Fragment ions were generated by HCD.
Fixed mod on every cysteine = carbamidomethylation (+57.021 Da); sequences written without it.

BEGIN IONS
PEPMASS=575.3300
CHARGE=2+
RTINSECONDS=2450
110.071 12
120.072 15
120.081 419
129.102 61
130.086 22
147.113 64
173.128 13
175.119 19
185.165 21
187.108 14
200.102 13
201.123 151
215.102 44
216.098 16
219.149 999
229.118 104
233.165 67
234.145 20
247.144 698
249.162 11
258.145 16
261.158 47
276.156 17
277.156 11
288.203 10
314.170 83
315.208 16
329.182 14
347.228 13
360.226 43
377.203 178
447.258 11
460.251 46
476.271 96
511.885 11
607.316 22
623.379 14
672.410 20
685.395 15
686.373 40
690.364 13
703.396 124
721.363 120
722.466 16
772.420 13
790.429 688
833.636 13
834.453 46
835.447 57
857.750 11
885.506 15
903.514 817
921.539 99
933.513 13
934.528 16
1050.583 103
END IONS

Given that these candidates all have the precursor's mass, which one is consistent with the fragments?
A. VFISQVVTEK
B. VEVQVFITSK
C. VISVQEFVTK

Candidate A. How many b and y ions does each candidate match? 11 for A, 5 for B and 3 for C.

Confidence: 99%
Fragment assignments:
m/z 120.081: immonium F
m/z 129.102: y1-H2O+
m/z 130.086: y1-NH3+
m/z 147.113: y1+
m/z 173.128: int(IS-CO)
m/z 201.123: int(IS)
m/z 216.098: int(SQ)
m/z 219.149: a2+
m/z 233.165: int(FI-CO)
m/z 247.144: b2+
m/z 258.145: y2-H2O+
m/z 261.158: int(FI)
m/z 276.156: y2+
m/z 329.182: int(ISQ)
m/z 360.226: b3+
m/z 377.203: y3+
m/z 447.258: b4+
m/z 476.271: y4+
m/z 686.373: y6-NH3+
m/z 703.396: y6+
m/z 772.420: y7-H2O+
m/z 790.429: y7+
m/z 885.506: y8-H2O+
m/z 903.514: y8+
m/z 1050.583: y9+